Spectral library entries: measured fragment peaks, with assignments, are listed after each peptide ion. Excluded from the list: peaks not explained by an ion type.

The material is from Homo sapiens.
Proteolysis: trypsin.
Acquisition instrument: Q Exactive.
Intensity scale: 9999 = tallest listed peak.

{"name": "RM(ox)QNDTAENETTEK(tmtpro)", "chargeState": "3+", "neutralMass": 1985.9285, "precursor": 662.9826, "peakList": [[451.320, 9999, "y1+"], [681.409, 8095, "y3+"], [580.361, 5205, "y2+"], [782.458, 4150, "y4+"], [962.401, 3596, "b8+"], [833.355, 3379, "b7+"], [898.394, 2157, "b8-CH4SO+"], [762.319, 1196, "b6+"], [562.349, 901, "y2-H2O+"]]}
Estimated probability: 99%

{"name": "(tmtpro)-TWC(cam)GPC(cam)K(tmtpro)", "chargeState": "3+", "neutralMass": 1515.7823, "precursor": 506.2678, "peakList": [[611.350, 9999, "y2+"], [451.319, 8974, "y1+"], [809.393, 6264, "b4+"], [406.261, 5869, "b1+"], [708.402, 5786, "y3+"], [765.424, 4663, "y4+"], [592.339, 4223, "b2+"], [752.370, 3444, "b3+"], [305.214, 2019, "cleaved tag"], [724.376, 1843, "a3+"], [564.346, 1036, "a2+"], [315.112, 792, "int(C(cam)GP)"], [574.330, 774, "b2-H2O+"], [354.705, 556, "y3++"]]}
Estimated probability: 99%